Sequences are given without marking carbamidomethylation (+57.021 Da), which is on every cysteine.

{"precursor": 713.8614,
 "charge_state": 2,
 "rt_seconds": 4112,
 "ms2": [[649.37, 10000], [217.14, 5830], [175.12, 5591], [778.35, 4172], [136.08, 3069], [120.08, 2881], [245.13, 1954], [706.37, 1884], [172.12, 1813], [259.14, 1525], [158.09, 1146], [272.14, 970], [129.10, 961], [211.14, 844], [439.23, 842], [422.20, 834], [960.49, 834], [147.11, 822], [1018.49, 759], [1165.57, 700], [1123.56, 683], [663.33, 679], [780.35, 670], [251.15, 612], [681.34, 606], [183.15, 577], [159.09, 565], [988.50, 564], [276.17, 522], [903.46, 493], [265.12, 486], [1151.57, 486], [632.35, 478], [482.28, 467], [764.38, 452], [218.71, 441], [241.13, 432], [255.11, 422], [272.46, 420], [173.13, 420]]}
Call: MLFDRDPIYTR (prob. 0.99)
Modifications: none | Share of listed intensity explained: 80% | Backbone bonds with an ion: 6 of 10 | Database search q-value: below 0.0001 | Source protein: Glycosyltransferase (PMI3114, B4F0S7) | Position in protein: 50-60
Fragment assignments:
immonium F: 120.08
immonium Y: 136.08
y1-NH3: 158.09
y1: 175.12
internal PI-CO: 183.15
internal PI: 211.14
a2: 217.14
b2: 245.13
y2-NH3: 259.14
internal YT: 265.12
internal DR: 272.14
y2: 276.17
y3-NH3: 422.20
y3: 439.23
y5-NH3: 632.35
y5: 649.37
b5: 663.33
b6: 778.35
y7-NH3: 903.46
b8: 988.50
y8-NH3: 1018.49
a9: 1123.56
b9: 1151.57
y9-NH3: 1165.57

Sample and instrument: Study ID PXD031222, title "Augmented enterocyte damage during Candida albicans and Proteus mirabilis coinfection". Species in the dataset: Candida albicans and Proteus mirabilis HI4320. Experimental condition: strain: HI4320; medium: KBM cell culture medium; treatment: none (unconditioned medium); time: 5 h. Peptides were produced with trypsin as the protease. Analysis was carried out on Q Exactive HF.